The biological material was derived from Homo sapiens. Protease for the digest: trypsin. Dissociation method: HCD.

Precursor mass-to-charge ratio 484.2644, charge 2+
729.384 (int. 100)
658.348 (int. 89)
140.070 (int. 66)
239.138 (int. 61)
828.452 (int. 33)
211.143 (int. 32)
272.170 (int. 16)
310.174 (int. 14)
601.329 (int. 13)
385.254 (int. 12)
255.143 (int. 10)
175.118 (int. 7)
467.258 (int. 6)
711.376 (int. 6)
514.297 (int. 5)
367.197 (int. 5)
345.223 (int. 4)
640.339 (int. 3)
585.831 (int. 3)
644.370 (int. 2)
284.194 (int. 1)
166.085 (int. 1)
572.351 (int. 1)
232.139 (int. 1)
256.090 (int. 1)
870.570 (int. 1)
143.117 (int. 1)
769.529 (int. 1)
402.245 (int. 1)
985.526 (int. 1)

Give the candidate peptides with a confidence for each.
[Acetyl]-PVAGSELPR, probability 99%

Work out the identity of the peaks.
b1 140.070
y1 175.118
a2 211.143
b2 239.138
y2-NH3 255.143
y2 272.170
b3 310.174
b4 367.197
y3 385.254
y4 514.297
y5 601.329
y6-H2O 640.339
y6 658.348
y7-H2O 711.376
y7 729.384
y8 828.452

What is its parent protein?
Thymidylate synthase (TYMS, P04818), residues 2 to 10.

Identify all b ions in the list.
b1, b2, b3 and b4.